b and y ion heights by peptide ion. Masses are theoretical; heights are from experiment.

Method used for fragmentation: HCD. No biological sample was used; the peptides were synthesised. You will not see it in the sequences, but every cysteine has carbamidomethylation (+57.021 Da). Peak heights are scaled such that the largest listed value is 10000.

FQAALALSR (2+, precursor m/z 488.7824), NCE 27
701.430(10000) y_7
276.134(4199) b_2
630.393(2600) y_6
559.356(1700) y_5
446.272(1500) y_4
347.171(1200) b_3
375.235(500) y_3
262.151(300) y_2
415.248(300) y_8++
418.208(300) b_4
829.489(300) y_8
175.119(100) y_1

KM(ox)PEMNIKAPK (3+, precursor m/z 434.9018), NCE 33
244.166(10000) y_2
147.113(4545) y_1
315.203(4090) y_3
514.284(3484) y_9++
443.298(2727) y_4
502.233(2273) b_4
276.138(1969) b_2
801.465(1818) y_7
556.382(1364) y_5
930.508(1364) y_8
670.425(1060) y_6
633.273(909) b_5
747.316(757) b_6
373.190(454) b_3
860.400(454) b_7
278.694(303) y_5++
401.236(303) y_7++
465.758(303) y_8++
530.270(303) b_9++
335.716(152) y_6++
1027.560(152) y_9

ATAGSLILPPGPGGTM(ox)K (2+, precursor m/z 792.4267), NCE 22
857.419(10000) y_9
727.435(2700) b_8
970.503(2300) y_10
614.351(1899) b_7
1083.587(900) y_11
501.267(700) b_6
760.366(300) y_8
663.313(200) y_7
1196.671(200) y_12
388.183(100) b_5
606.292(100) y_6
706.384(100) y_15++

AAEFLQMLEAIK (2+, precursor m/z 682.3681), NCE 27
832.460(10000) y_7
945.544(9302) y_8
272.124(6099) b_3
1092.612(6001) y_9
143.081(5898) b_2
704.401(5498) y_6
147.113(3999) y_1
460.277(3799) y_4
419.193(2300) b_4
532.277(2000) b_5
331.234(1899) y_3
1221.655(1899) y_10
573.361(1801) y_5
260.197(1500) y_2
473.276(800) y_8++
1104.539(800) b_10

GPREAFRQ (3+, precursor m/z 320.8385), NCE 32
303.178(10000) y_2
450.246(9702) y_3
521.283(4299) y_4
311.183(3301) b_3
452.243(2900) y_7++
403.717(2800) y_6++
440.225(1801) b_4
650.326(1600) y_5
147.076(1500) y_1
155.081(1200) b_2

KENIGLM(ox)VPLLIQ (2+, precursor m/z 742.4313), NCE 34
147.076(10000) y_1
260.160(3899) y_2
901.481(3201) b_8
1111.618(2300) b_10
1224.702(1899) b_11
499.771(1400) b_9++
802.413(1200) b_7
401.710(1000) b_7++
655.377(900) b_6
451.244(500) b_8++
485.272(500) b_4
583.381(500) y_5